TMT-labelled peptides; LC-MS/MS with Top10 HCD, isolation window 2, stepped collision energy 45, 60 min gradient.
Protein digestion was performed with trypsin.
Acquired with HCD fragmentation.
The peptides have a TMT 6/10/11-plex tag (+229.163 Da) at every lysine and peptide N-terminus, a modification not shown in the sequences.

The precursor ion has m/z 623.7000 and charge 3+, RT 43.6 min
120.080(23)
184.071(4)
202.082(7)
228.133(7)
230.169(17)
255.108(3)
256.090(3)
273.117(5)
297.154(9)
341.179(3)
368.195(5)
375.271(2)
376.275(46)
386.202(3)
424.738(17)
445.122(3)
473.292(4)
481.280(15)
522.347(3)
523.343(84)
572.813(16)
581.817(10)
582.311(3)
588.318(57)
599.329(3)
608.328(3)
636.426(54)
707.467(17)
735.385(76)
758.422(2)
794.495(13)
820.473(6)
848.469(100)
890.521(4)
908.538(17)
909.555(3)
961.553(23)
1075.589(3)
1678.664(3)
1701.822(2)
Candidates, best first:
1) ATADFLINSALFK, 90%
Mass error: -1.7 ppm
Share of listed intensity explained: 84%
Order taken from the database: A1-A3
Fragment ions: {"b(6)": 848.469, "y(2)": 523.343, "b(5)": 735.385, "b(4)": 588.318, "y(3)": 636.426, "y(1)": 376.275, "immonium F": 120.080, "b(7)": 961.553, "y(4)": 707.467, "tag ion": 230.169, "y(6)": 908.538, "y(5)": 794.495, "internal-IN": 228.133, "internal-NS": 202.082, "a(6)": 820.473, "internal-NSA": 273.117, "b(3)": 473.292, "y(6)-H2O": 890.521, "internal-NS-H2O": 184.071, "b(8)": 1075.589, "internal-NSA-H2O": 255.108, "internal-INSA": 386.202}